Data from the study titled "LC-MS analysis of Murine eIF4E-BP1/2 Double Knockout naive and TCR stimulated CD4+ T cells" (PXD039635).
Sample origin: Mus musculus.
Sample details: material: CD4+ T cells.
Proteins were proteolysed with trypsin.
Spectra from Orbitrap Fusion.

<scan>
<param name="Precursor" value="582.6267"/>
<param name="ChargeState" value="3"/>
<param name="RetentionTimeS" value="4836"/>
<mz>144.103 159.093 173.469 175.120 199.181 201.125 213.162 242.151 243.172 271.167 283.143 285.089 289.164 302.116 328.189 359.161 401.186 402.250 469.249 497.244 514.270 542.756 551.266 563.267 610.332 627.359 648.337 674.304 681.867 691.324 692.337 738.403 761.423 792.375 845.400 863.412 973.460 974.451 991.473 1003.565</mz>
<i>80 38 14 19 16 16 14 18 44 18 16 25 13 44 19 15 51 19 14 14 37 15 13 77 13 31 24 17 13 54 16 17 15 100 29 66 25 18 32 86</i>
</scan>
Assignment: WDVLIQQATQC(cm)LNR
How sure: 99%
Alternative assignments: none close
Elemental formula: C75H120N22O24S
Mass error: +0.9 ppm
Share of listed intensity explained: 61%
Backbone bonds with an ion: 12 of 13
Source protein: Heterogeneous nuclear ribonucleoprotein U-like protein 1 (Hnrnpul1, Q8VDM6)
Position in protein: 478-491
Explained peaks: [(175.120, "y1 +R"), (289.164, "y2 +N"), (402.250, "y3 +L"), (563.267, "y4 +C(cm)"), (691.324, "y5 +Q"), (792.375, "y6 +T"), (863.412, "y7 +A"), (991.473, "y8 +Q"), (302.116, "b2 +WD"), (401.186, "b3 +V"), (514.270, "b4 +L"), (627.359, "b5 +I"), (674.304, "y5-NH3"), (845.400, "y7-H2O"), (973.460, "y8-H2O"), (974.451, "y8-NH3"), (551.266, "y9-H2O++"), (213.162, "internal VL"), (242.151, "internal IQ"), (328.189, "internal DVL"), (159.093, "imm W")]